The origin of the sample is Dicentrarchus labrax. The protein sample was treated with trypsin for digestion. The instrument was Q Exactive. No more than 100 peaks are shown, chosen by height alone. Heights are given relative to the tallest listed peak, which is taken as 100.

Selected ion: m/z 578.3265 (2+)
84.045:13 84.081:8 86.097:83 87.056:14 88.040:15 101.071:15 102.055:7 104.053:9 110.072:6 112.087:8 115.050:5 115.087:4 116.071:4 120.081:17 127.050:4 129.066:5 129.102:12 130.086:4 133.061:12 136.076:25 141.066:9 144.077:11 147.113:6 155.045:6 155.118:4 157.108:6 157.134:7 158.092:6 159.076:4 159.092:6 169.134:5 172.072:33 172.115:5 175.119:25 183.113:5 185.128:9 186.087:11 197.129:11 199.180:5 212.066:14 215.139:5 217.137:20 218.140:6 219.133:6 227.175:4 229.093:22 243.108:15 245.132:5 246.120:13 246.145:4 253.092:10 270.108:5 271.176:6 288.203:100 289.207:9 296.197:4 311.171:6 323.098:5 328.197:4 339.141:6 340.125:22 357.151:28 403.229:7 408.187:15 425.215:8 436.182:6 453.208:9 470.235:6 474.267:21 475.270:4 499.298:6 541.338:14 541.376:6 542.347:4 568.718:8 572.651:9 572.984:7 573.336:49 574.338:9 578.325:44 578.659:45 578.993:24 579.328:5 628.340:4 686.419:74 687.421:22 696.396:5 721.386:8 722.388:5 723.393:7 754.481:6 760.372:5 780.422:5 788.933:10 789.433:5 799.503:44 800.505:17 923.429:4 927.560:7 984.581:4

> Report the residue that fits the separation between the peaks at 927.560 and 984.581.
They sit 57.021 apart, and that matches glycine (G) (residue mass 57.021).

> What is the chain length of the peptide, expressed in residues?
It contains 11 residues.

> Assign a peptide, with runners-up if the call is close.
NGGQILVADLR
Certainty: almost certain, 99%

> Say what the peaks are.
175.119 y1 | 288.203 y2 | 403.229 y3 | 474.267 y4 | 573.336 y5 | 686.419 y6 | 799.503 y7 | 927.560 y8 | 984.581 y9 | 172.072 b2 | 229.093 b3 | 357.151 b4 | 470.235 b5 | 157.108 y1-18 | 158.092 y1-17 | 271.176 y2-17 | 155.045 b2-17 | 212.066 b3-17 | 339.141 b4-18 | 340.125 b4-17 | 453.208 b5-17 | 87.056 a1 | 144.077 a2 | 578.325 precursor(2+) | 115.050 internal-GG | 186.087 internal-GQ | 199.180 internal-IL-28 | 227.175 internal-IL | 243.108 internal-GGQ | 84.045 Q-17 immonium | 86.097 L/I immonium | 88.040 D immonium | 101.071 Q immonium | 112.087 R-17 immonium | 289.207 y2 13C | 475.270 y4 13C | 574.338 y5 13C | 687.421 y6 13C | 800.505 y7 13C

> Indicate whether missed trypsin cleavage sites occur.
The peptide contains none.